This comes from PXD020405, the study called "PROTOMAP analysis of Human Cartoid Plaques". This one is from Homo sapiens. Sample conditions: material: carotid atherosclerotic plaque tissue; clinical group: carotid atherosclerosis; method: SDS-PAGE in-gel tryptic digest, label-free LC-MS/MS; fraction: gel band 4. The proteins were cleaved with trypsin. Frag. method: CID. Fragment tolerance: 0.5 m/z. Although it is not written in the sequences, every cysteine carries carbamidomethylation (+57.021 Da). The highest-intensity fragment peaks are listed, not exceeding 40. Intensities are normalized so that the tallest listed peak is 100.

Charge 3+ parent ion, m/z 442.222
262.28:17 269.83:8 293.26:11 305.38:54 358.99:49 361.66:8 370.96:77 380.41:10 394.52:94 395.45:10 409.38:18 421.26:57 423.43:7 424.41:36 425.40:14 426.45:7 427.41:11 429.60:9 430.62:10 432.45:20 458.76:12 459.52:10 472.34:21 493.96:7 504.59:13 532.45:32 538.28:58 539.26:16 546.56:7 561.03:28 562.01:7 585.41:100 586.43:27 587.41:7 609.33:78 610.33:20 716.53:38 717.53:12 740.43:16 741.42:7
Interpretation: RMALLMAEM(+15.99)SR
Assignment confidence: 99%
PTMs: oxidation on M9
Chemical formula: C53H97N17O16S3
Calculated monoisotopic mass: 1323.6461 Da
Bond coverage: 6 of 10
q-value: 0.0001
Protein match: Vinculin (VCL, P18206)
Position in protein: 993-1003
Protein's organism: Homo sapiens
Neutral mass: 1323.644 Da
Residues the ladder does not order: R1-L4, S10-R11
Peak labels:
mz,ion
262.28,y2
409.38,y3
538.28,y4
269.83,y4++
609.33,y5
305.38,y5++
740.43,y6
370.96,y6++
427.41,y7++
472.34,b4
293.26,b5++
716.53,b6
358.99,b6++
394.52,b7++
458.76,b8++
532.45,b9++
361.66,y6-H2O++
539.26,y4 isotope
610.33,y5 isotope
717.53,b6 isotope
741.42,y6 isotope